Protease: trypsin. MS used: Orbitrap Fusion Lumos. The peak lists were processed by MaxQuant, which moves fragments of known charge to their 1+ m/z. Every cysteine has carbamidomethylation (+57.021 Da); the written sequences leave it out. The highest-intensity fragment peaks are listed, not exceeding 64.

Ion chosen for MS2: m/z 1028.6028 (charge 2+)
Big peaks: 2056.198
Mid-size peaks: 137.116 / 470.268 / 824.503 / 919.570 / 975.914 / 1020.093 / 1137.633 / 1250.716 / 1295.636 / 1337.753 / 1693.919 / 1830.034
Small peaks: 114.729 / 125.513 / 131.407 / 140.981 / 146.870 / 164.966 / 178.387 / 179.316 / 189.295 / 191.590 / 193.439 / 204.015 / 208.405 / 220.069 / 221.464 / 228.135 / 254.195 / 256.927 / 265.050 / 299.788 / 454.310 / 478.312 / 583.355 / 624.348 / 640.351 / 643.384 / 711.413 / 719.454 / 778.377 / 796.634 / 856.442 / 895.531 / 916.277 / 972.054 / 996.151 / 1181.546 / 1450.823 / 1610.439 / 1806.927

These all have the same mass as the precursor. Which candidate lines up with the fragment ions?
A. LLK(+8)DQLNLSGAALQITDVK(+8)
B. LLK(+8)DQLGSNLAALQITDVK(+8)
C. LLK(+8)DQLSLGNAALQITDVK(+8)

C fits best. b and y ions that find a matching peak: 13 for A, 13 for B and 16 for C.

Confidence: confident, 99%
Ion assignments: 137.116 = y1-H2O+, 254.195 = y2+, 470.268 = y4+, 478.312 = b4+, 583.355 = y5+, 711.413 = y6+, 719.454 = b6+, 824.503 = y7+, 895.531 = y8+, 919.570 = b8+, 972.054 = y18++, 1020.093 = p-NH3++, 1137.633 = y11+, 1250.716 = y12+, 1337.753 = y13+, 1450.823 = y14+, 1693.919 = y16+, 1830.034 = y17+, 2056.198 = p+